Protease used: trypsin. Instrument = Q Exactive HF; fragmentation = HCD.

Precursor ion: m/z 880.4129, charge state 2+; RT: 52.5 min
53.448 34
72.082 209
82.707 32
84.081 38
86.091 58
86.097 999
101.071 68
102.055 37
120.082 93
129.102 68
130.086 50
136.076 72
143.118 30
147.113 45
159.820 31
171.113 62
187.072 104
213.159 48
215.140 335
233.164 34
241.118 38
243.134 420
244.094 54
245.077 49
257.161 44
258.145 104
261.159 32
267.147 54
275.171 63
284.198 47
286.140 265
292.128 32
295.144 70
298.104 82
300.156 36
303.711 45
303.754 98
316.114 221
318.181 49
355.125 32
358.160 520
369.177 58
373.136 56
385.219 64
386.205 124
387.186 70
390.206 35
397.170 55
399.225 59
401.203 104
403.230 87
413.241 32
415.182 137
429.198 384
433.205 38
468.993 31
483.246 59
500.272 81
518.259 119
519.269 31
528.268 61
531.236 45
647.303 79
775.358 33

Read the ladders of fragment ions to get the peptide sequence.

With m/z 880.4129 and charge 2+, the precursor has a neutral mass of 1758.811 Da.

The y ions, taken from the C-terminus, build up from water plus a proton (19.018):
y1 147.113: +128.095 = K
y2 275.171: +128.058 = Q
y3 403.230: +128.059 = Q
y4 518.259: +115.029 = D
y5 647.303: +129.044 = E
y6 775.358: +128.055 = Q
Subtract the last y ion from the whole peptide (MH+): 984.46 = a gap that this step does not resolve

Stepping through the b ions from the N-terminus, beginning from a proton (1.007):
b2 243.134: +242.127 = perhaps E + L/I, or K + N (order unknown)
b3 358.160: +115.026 = D
b4 429.198: +71.038 = A
b5 528.268: +99.070 = V

b 528.268 plus y 775.358 differs from the neutral mass plus two protons by 457.20 = a gap that this step does not resolve

These steps get as far as (242.127 Da)DAV(457.20 Da)QEDQQK, leaving the gaps open.

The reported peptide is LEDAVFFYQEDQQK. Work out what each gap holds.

LE weighs 242.127, for the gap of 242.127.
FFY weighs 457.200, for the gap of 457.20.
Calculated mass 1758.810 Da; observed 1758.811 Da.

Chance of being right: 0.99
Assignments: 147.113 = y1, 275.171 = y2, 403.230 = y3, 518.259 = y4, 647.303 = y5, 775.358 = y6, 243.134 = b2, 358.160 = b3, 429.198 = b4, 528.268 = b5, 129.102 = y1-H2O, 130.086 = y1-NH3, 257.161 = y2-H2O, 258.145 = y2-NH3, 385.219 = y3-H2O, 386.205 = y3-NH3, 215.140 = a2, 401.203 = a4, 500.272 = a5, 143.118 = internal-AV-CO, 171.113 = internal-AV, 187.072 = internal-DA, 244.094 = internal-DQ, 245.077 = internal-ED, 267.147 = internal-FF-CO, 286.140 = internal-DAV, 292.128 = internal-YQ, 295.144 = internal-FF, 298.104 = internal-EDA-H2O, 316.114 = internal-EDA, 318.181 = internal-AVF, 355.125 = internal-QED-H2O, 373.136 = internal-QED, 415.182 = internal-EDAV, 433.205 = internal-DAVF, 72.082 = imm. V, 84.081 = imm. K-NH3, 86.097 = imm. L/I, 101.071 = imm. Q, 102.055 = imm. E, 120.082 = imm. F, 136.076 = imm. Y